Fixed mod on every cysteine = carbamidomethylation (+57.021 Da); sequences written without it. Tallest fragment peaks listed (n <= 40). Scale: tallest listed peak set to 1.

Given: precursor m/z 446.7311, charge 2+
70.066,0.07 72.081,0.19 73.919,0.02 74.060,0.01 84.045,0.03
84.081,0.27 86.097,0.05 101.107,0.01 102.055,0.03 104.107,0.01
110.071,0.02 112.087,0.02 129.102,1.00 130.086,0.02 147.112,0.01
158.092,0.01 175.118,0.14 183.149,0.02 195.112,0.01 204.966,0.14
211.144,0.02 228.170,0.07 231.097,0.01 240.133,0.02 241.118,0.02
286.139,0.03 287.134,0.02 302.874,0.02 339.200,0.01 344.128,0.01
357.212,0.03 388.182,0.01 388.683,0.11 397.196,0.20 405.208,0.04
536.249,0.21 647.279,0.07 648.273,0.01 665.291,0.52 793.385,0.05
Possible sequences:
1. VKEMTER: 99%
Modified residues: none
Precursor mass error: -0.8 ppm
Bonds covered: 5 of 6
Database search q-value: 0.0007
Measured neutral mass: 891.448 Da
Order not fixed by the main ion series: T5-E6
What each peak is:
ion	m/z
y(1)	175.118
y(3)	405.208
y(4)	536.249
y(5)	665.291
y(6)	793.385
y(6)(2+)	397.196
b(2)	228.170
b(3)	357.212
y(1)-NH3	158.092
y(2)-NH3	287.134
y(3)-NH3	388.182
y(5)-H2O	647.279
y(6)-NH3(2+)	388.683
b(2)-NH3	211.144
b(3)-H2O	339.200
int. TE	231.097
V immonium	72.081
T immonium	74.060
E-H2O immonium	84.045
K-NH3 immonium	84.081
K immonium	101.107
E immonium	102.055
R-NH3 immonium	112.087

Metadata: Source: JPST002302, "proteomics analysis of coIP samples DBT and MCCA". The sample was prepared from Mus musculus. Heart lysates in RIPA buffer immunoprecipitated with anti-DBT, anti-MCCA or IgG on protein G beads; tryptic peptides analysed label-free by nanoLC C18 on Q Exactive HF, positive ESI, data-dependent acquisition. Digested with trypsin. Dissociation method: HCD.